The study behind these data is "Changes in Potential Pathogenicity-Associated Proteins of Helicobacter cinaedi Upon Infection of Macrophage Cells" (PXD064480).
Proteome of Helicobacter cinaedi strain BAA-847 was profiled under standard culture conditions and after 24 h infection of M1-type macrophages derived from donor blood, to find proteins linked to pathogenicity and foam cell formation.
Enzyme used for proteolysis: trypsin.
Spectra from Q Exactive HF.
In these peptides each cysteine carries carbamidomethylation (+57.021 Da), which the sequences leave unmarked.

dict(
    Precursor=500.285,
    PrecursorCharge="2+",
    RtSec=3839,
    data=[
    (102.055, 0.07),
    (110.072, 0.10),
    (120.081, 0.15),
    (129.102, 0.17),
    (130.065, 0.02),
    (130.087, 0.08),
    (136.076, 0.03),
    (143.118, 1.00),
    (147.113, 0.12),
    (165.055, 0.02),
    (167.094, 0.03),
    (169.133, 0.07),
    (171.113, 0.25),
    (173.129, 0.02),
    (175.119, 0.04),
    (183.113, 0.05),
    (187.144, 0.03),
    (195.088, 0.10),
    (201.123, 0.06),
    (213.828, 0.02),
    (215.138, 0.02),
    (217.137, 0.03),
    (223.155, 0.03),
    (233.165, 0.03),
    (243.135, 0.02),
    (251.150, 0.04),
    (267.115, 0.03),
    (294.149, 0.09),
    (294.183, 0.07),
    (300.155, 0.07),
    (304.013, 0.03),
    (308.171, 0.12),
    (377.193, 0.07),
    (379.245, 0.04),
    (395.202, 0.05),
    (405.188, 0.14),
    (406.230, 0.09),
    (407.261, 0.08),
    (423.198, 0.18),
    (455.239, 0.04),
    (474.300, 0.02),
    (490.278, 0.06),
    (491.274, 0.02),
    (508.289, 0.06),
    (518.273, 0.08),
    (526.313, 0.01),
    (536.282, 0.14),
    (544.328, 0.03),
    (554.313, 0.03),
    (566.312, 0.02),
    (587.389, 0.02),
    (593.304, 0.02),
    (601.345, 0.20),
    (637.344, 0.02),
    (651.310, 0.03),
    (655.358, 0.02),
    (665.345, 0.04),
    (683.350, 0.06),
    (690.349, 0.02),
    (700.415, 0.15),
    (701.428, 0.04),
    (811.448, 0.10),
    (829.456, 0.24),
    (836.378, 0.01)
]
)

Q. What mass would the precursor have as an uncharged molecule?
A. Using (m/z − 1.00728) × 2, the mass is 998.555 Da.

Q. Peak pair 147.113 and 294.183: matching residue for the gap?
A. The interval measures 147.070 and matches phenylalanine (F), residue mass 147.068.

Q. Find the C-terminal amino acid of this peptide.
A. The residue is lysine (K).

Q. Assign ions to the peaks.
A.
a(2) 143.12
b(2) 171.11
y(7) 829.46
y(5) 601.35
int EVGH 423.20
y(1)-H2O 129.10
y(6) 700.42
imm. F 120.08
y(1) 147.11
int GHI 308.17
imm. H 110.07
int GH 195.09
y(7)-H2O 811.45
y(7)-H2O++ 406.23
y(1)-NH3 130.09
y(3) 407.26
imm. E 102.06
b(3) 300.16
y(2) 294.18
int HI 251.15
int GHIF 455.24
y(4) 544.33
int HI-CO 223.16
int GH-CO 167.09
int IE-CO 215.14
b(6) 593.30
int IE 243.14
precursor-H2O++ 491.27
y(4)-H2O 526.31

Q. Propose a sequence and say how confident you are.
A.
  GIEVGHIFK: 99%

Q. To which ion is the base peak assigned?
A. At m/z 143.118: a(2), corresponding to the first 2 residues (GI), charge 1+, minus CO.

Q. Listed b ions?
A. b2, b3 and b6.